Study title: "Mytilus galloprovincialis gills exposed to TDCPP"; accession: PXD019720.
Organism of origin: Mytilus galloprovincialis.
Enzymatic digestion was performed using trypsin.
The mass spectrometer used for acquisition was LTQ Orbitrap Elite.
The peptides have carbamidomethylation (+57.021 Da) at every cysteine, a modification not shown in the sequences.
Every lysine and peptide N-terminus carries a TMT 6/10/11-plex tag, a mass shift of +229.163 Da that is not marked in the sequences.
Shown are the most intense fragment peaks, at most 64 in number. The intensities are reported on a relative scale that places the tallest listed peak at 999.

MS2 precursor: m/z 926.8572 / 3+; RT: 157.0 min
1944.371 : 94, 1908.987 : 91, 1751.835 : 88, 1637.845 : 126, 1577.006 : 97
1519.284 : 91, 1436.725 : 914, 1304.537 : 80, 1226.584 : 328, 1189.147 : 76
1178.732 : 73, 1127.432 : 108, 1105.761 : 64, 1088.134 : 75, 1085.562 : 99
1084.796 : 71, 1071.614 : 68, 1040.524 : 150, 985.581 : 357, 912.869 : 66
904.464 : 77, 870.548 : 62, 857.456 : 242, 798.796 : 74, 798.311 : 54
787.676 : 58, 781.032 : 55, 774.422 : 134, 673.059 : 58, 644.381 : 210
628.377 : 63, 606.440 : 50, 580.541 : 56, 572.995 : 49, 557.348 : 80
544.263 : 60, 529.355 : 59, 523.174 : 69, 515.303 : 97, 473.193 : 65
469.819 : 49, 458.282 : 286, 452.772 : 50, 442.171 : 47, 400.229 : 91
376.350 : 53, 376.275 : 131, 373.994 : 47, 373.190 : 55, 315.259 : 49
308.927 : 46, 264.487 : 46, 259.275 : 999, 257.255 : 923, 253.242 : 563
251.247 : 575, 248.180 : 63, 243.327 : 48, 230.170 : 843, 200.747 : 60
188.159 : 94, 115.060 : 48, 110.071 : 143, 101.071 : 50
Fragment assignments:
ion	m/z
y3	400.229
y6	774.422
y8	1040.524
y10	1226.584
y12	1436.725
y14	1908.987
b2	458.282
b3	557.348
b4	644.381
b6	870.548
b7	985.581
a1	315.259
a3	529.355
imm(Q)	101.071
imm(H)	110.071
whole tag	230.170
Peptide candidates:
1) LDVSILDKPLGEHEFQVQPR 99%
Molecular formula: C120[13C]8H206N30[15N]2O36
Monoisotopic mass: 2777.5482 Da
Explained intensity: 38%
Bonds covered: 10 of 19
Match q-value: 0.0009
Order not fixed by the main ion series: L1-D2, P9-L10, G11-E12, H13-E14, F15-V17, Q18-R20